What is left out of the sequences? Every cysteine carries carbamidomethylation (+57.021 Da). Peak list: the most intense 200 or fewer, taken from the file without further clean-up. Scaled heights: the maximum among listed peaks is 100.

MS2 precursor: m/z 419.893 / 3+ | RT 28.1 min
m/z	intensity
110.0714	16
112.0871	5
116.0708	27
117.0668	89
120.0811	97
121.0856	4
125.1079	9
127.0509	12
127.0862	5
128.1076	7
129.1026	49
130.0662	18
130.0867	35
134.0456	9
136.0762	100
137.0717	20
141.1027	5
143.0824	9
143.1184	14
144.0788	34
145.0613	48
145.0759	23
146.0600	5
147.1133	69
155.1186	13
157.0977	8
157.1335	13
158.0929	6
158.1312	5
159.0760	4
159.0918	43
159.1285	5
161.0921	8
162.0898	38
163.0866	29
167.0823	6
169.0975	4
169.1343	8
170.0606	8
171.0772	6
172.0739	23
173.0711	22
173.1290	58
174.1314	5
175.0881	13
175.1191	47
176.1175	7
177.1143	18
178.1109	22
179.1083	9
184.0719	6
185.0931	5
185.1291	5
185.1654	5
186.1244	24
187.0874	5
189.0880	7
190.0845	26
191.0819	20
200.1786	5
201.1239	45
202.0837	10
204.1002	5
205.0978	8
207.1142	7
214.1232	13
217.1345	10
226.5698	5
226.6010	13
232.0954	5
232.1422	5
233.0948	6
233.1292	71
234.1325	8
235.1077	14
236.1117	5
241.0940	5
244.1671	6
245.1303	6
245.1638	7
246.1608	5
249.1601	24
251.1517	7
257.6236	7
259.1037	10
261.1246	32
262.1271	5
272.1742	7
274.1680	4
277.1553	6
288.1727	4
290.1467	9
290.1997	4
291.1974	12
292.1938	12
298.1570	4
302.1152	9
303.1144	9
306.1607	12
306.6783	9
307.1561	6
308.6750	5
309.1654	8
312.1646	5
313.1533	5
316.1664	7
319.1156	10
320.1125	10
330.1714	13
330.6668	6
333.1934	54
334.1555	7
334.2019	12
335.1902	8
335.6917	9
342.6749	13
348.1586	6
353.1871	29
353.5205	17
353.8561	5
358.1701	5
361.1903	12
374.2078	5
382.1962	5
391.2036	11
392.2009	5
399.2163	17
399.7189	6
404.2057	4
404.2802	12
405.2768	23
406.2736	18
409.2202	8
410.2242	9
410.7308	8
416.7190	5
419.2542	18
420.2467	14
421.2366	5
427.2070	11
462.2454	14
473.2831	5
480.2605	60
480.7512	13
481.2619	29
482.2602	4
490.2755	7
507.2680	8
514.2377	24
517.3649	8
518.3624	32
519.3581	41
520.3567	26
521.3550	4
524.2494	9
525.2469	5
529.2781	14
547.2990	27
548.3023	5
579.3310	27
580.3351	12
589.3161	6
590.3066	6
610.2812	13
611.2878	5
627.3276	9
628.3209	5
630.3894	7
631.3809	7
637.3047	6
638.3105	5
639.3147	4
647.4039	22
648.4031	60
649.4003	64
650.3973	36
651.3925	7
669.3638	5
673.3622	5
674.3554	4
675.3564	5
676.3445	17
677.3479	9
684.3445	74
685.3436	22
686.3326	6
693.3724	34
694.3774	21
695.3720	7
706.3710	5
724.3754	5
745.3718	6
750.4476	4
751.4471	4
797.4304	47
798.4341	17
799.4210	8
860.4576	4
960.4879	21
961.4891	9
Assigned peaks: 175.12 -> y1 +R; 290.15 -> y2 +D; 427.21 -> y3 +H; 514.24 -> y4 +S; 257.62 -> y4++; 627.33 -> y5 +L; 684.34 -> y6 +G; 342.67 -> y6++; 797.43 -> y7 +L; 399.22 -> y7++; 960.49 -> y8 +Y; 480.75 -> y8++; 529.28 -> y9++ +P; 353.19 -> y9+++; 382.20 -> y10+++ +S; 201.12 -> b2 +LS; 158.09 -> y1-NH3; 205.10 -> y3-H2O++; 173.13 -> a2; 348.16 -> SPY internal; 374.21 -> PYL internal; 110.07 -> imm H; 112.09 -> imm R-NH3; 136.08 -> imm Y; 174.13 -> a2 isotope; 353.52 -> y9+++ isotope; 353.86 -> y9+++ 2nd isotope; 399.72 -> y7++ isotope; 685.34 -> y6 isotope; 798.43 -> y7 isotope; 961.49 -> y8 isotope
Sequence: LSPYLGLSHDR - 99%
Mods: none; Matched intensity: 22%; Cleavages seen: 10 of 10; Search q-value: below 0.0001; Neutral mass: 1256.657 Da; Order taken from the database: none

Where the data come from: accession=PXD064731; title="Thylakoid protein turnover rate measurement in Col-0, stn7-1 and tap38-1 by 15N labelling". Organism: Arabidopsis thaliana. Sample details: strain: Col-0; genotype: wild type; treatment: 15N metabolic labelling. Peptides were produced with trypsin as the protease. Tandem mass spectra were obtained on Orbitrap Exploris 240 by means of HCD fragmentation.